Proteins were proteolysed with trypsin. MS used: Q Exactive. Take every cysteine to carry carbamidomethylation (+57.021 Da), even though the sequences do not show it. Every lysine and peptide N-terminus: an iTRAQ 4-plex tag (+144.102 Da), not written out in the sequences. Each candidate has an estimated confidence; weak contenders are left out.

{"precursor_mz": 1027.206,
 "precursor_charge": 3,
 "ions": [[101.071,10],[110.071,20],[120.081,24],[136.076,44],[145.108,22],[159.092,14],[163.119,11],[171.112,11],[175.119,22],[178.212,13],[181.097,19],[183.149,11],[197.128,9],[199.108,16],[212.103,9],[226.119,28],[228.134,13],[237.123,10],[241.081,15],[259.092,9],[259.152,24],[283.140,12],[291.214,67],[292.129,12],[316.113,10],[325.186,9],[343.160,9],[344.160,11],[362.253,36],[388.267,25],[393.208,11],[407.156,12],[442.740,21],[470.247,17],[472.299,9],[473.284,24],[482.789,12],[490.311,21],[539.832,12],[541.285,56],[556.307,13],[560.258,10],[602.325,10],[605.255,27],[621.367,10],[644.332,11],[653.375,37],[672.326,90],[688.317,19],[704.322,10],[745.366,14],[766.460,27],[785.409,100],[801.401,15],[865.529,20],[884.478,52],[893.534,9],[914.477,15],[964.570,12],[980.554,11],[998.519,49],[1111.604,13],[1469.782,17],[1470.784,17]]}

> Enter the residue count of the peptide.
The peptide has 25 residues.

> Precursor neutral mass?
3078.596 Da, obtained as 3 × (m/z − 1.00728).

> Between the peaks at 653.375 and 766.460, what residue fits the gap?
Here the gap is 113.085, a match for leucine or isoleucine (L/I) with its residue mass of 113.084.

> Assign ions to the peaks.
291.21 y1 +K | 362.25 y2 +A | 490.31 y3 +Q | 653.38 y4 +Y | 766.46 y5 +L | 865.53 y6 +V | 980.55 y7 +D | 1469.78 y11 | 259.15 b1 +N | 470.25 b3 +PN | 541.29 b4 +A | 672.33 b5 +M | 785.41 b6 +L | 884.48 b7 +V | 998.52 b8 +N | 1111.60 b9 +L | 472.30 y3-H2O | 473.28 y3-NH3 | 644.33 a5 | 171.11 int(GL) | 181.10 int(PT-H2O) | 199.11 int(PT) | 212.10 int(PN) | 228.13 int(NL) | 241.08 int(EE-H2O) | 259.09 int(EE) | 283.14 int(PNA) | 292.13 int(YQ) | 316.11 int(EEG) | 343.16 int(QDV) | 407.16 int(YQD) | 605.26 int(PTYQD) | 704.32 int(PTYQDV) | 101.07 immonium Q | 136.08 immonium Y | 145.11 intact tag | 1470.78 y11 13C

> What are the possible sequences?
NPNAMLVNLEEGLAPTYQDVLYQAK
Estimated confidence: 99%

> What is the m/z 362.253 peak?
The ion y2 accounts for m/z 362.253: the last 2 residues (AK), charge 1+.

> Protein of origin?
Ras GTPase-activating-like protein IQGAP1 (Iqgap1, Q9JKF1), residues 242 to 266; the same sequence is also encoded elsewhere (other genes: 1).

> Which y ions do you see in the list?
y1, y2, y3, y4, y5, y6, y7 and y11.

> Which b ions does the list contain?
b1, b3, b4, b5, b6, b7, b8 and b9.